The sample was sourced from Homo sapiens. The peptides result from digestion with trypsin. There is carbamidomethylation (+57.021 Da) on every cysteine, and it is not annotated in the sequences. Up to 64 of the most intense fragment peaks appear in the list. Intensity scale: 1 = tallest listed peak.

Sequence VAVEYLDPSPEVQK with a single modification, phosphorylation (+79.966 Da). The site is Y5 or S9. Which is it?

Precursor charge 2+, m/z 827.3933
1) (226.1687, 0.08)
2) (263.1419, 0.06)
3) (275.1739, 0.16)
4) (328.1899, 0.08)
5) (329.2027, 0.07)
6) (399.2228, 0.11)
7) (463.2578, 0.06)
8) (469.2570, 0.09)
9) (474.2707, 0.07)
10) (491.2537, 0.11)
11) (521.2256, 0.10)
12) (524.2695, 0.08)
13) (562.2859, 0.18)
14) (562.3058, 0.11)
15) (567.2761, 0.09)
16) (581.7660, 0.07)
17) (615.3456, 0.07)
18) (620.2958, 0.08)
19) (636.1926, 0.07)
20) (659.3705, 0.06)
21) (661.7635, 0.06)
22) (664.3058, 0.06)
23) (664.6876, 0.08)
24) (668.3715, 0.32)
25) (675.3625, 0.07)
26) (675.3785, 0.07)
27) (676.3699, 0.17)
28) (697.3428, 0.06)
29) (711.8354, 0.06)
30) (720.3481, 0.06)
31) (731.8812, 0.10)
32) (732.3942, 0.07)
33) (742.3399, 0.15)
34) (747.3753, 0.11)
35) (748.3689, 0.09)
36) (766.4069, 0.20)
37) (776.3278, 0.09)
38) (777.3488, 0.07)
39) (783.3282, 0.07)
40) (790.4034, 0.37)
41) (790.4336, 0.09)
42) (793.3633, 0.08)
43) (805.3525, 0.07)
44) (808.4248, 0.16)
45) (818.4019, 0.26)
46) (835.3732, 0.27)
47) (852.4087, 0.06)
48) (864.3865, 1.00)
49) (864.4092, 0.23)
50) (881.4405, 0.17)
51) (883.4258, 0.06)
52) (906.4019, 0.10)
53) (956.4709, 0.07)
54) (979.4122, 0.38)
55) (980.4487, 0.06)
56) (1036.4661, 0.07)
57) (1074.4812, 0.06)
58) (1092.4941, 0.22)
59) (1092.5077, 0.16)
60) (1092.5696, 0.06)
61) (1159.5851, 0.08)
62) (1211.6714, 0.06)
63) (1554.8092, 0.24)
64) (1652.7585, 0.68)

The position is S9, as in VAVEYLDPS(ph)PEVQK. On the basis of b7 at 790.4034, y7 at 864.3865 and y8 at 979.4122, the site that fits is S9, not Y5.

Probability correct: 99%
Interpreted peaks:
- 275.17: y2
- 399.22: b4
- 521.23: internal EYLD
- 562.29: b5
- 675.38: b6
- 742.34: y12++
- 766.41: y7-H3PO4
- 790.40: b7
- 818.40: p-H2O++
- 864.39: y7
- 881.44: y8-H3PO4
- 956.47: b9-H3PO4
- 979.41: y8
- 1074.48: y9-H2O
- 1092.49: y9